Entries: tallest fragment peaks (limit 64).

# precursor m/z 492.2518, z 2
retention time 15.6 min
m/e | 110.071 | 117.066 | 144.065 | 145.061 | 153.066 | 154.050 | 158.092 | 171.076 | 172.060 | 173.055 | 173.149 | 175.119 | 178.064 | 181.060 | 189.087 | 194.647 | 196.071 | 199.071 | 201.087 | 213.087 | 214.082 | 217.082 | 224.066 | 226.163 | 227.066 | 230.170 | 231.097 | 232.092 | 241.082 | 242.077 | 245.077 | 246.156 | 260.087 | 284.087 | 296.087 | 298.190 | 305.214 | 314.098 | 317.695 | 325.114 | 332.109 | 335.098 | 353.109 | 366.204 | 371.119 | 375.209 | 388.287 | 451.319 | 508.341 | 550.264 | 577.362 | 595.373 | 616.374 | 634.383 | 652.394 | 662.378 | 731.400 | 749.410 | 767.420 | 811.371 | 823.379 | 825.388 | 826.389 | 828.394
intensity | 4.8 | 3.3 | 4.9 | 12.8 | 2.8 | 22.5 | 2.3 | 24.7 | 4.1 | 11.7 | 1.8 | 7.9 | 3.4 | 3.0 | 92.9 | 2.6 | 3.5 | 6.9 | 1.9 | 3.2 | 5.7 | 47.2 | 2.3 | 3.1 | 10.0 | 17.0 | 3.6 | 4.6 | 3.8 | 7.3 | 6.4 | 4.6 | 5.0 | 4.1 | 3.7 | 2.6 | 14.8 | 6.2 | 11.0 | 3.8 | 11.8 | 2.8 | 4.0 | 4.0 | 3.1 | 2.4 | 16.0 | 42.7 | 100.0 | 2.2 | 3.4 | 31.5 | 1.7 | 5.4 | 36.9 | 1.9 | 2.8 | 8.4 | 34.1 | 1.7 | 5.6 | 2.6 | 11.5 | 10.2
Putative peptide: SEDGSGK[+304.2071] (prob. 98%)
Formula: C33[13C]7H67N9[15N]2O17; Theoretical neutral mass: 982.4892 Da; Error: -0.1 ppm; Bonds covered: 5 of 6; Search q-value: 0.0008
Peaks accounted for: [(117.07, "int(GS-CO)"), (145.06, "int(GS)"), (173.06, "int(DG)"), (189.09, "a2"), (199.07, "b2-H2O"), (217.08, "b2"), (227.07, "int(ED-H2O)"), (242.08, "int(DGS-H2O)"), (245.08, "int(ED)"), (260.09, "int(DGS)"), (305.21, "intact tag"), (314.10, "b3-H2O"), (317.70, "y4-H2O^2+"), (332.11, "b3"), (371.12, "b4-H2O"), (375.21, "y5-H2O^2+"), (451.32, "y1"), (508.34, "y2"), (577.36, "y3-H2O"), (595.37, "y3"), (634.38, "y4-H2O"), (652.39, "y4"), (749.41, "y5-H2O"), (767.42, "y5")]

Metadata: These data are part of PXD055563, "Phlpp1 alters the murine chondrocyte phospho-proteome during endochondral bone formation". Material from Mus musculus was analysed. The proteins underwent trypsin digestion. Instrument | Orbitrap Fusion Lumos.